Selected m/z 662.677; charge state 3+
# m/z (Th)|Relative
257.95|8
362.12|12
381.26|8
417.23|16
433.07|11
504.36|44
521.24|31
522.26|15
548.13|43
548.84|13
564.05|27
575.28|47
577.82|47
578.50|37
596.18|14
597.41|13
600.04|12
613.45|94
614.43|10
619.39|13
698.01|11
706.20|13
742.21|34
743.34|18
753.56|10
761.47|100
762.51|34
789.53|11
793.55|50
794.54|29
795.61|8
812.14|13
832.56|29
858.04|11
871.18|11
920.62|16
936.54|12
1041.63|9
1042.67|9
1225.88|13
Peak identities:
417.23	y4
504.36	y5 +S
575.28	y6 +A
761.47	y7 +W
381.26	y7++
832.56	y8 +A
548.84	y10++ +C[Trioxidation]L
793.55	b8
1041.63	b10 +PC[Trioxidation]
521.24	b10++
577.82	b11++ +L
1225.88	b12 +A
613.45	b12++
742.21	b14++ +WA
920.62	b18++
812.14	b16-H2O++
762.51	y7 M+1
794.54	b8 M+1
Top candidate: LAVTTHGLPC[Trioxidation]LAWASAQAK
How sure: fairly high
Alternative assignments: none in contention
Modifications: trioxidation on C10
Calculated monoisotopic mass: 1985.0040 Da
Share of listed intensity explained: 66%
Bond coverage: 9 of 18
Protein match: Prothrombin (F2, P00734)
Location: 225-243
Taxon: Homo sapiens
Neutral mass: 1985.009 Da
Residues the ladder does not order: L1-L8, A16-A18

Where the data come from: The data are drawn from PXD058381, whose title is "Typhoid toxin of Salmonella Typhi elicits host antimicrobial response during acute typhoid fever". Sample source (organism): Homo sapiens. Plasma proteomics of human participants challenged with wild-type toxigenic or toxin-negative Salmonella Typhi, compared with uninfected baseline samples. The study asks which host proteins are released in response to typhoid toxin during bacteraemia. The protein sample was treated with trypsin for digestion. Spectra were acquired by CID fragmentation; the instrument was LTQ Orbitrap Elite. Fragment masses are of low resolution, good to about 0.5 m/z.